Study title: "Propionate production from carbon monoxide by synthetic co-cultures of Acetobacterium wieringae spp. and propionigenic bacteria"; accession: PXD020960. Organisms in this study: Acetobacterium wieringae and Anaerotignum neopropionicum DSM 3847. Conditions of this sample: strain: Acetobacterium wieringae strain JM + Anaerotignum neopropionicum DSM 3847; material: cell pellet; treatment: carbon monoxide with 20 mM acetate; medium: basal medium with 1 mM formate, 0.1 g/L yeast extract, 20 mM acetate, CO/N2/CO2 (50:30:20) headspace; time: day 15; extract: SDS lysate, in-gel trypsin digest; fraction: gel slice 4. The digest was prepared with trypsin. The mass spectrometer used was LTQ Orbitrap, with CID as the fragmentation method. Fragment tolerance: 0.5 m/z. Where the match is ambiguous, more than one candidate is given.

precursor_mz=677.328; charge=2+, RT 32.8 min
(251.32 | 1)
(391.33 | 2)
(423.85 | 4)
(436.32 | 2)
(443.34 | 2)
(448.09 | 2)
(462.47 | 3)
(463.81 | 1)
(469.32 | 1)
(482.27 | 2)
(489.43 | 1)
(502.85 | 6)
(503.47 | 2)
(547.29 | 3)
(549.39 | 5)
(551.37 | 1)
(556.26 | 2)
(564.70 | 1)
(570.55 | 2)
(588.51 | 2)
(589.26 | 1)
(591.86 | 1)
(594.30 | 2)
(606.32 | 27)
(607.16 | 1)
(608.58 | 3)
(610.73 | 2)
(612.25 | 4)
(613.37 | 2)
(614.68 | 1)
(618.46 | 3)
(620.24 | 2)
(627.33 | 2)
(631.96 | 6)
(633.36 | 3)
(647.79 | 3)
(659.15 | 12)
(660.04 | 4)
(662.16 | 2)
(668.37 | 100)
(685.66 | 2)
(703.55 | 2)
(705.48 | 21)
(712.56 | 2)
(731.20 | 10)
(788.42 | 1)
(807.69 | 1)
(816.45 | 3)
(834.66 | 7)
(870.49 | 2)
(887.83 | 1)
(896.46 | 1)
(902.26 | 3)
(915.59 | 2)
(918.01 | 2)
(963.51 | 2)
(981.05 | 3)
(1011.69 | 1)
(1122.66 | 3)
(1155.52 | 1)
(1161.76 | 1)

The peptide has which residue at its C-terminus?
That is arginine (R).

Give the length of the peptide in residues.
A total of 12 residues.

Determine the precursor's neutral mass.
1352.641 Da, from (m/z − 1.00728) × 2.

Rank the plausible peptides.
QPFFEVGSASER, probability 0.99

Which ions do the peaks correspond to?
391.33,y3
462.47,y4
503.47,b4-NH3
549.39,y5
606.32,y6
607.16,y6 13C
668.37,precursor-H2O²⁺
705.48,y7
731.20,b6-NH3
816.45,y8-H2O
834.66,y8

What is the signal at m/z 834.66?
m/z 834.66 is identified as y8, representing the last 8 residues (EVGSASER), charge 1+.

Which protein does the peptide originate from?
LemA family protein (ACWI_27790, A0A1F2PG20, Acetobacterium wieringae), residues 166 to 177.